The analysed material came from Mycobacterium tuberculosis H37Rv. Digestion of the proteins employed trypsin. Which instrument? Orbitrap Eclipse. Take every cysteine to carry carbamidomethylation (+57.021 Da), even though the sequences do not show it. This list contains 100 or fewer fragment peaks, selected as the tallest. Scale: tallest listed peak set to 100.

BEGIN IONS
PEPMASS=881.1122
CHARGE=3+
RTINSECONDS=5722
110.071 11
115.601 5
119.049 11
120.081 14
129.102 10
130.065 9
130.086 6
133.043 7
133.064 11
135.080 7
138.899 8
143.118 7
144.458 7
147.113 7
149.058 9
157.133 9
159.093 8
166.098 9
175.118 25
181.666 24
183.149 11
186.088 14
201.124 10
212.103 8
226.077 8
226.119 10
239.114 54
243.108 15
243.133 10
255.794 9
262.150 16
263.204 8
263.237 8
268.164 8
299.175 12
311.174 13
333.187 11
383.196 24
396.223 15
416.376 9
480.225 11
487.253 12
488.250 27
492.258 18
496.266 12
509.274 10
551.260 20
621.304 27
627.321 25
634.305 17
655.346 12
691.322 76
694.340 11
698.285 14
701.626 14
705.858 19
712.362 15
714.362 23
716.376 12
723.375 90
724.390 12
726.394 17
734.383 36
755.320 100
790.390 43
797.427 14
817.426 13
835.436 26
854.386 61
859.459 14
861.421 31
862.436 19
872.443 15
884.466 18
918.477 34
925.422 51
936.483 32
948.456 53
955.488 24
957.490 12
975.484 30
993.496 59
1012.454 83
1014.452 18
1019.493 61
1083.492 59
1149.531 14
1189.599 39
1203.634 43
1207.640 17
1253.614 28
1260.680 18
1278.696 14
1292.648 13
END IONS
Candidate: HTPGVEITTGPLGQGLASAVGM[+15.9949]AM[+15.9949]ASR, 99%
Mods: oxidation on M22 and oxidation on M24; Formula: C110H185N33O38S2; Calculated monoisotopic mass: 2640.3000 Da; Matched intensity: 69%; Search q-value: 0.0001; Source protein: Transketolase (tkt, P9WG25); Position in protein: 124-150; Precursor neutral mass: 2640.315 Da
Fragment ions: Imm-H = 110.071, y1 = 175.118, GQ internal = 186.088, b2 = 239.114, GQG internal = 243.108, EI internal = 243.133, y2 = 262.150, GPL internal = 268.164, y3 = 333.187, PGVE internal = 383.196, PLGQ internal = 396.223, y4 = 480.225, b10-18^2 = 488.250, b5 = 492.258, y5 = 551.260, b6 = 621.304, y14^2 = 691.322, y6 = 698.285, b15-18^2 = 714.362, b7-18 = 716.376, b15^2 = 723.375, b7 = 734.383, y7 = 755.320, y8-64 = 790.390, b8-18 = 817.426, b8 = 835.436, y8 = 854.386, y9-64 = 861.421, b9-18 = 918.477, y9 = 925.422, b9 = 936.483, y10-64 = 948.456, b10-18 = 975.484, b10 = 993.496, y10 = 1012.454, y11-64 = 1019.493, y11 = 1083.492, y13-64 = 1189.599, b12 = 1203.634, y13 = 1253.614, b13 = 1260.680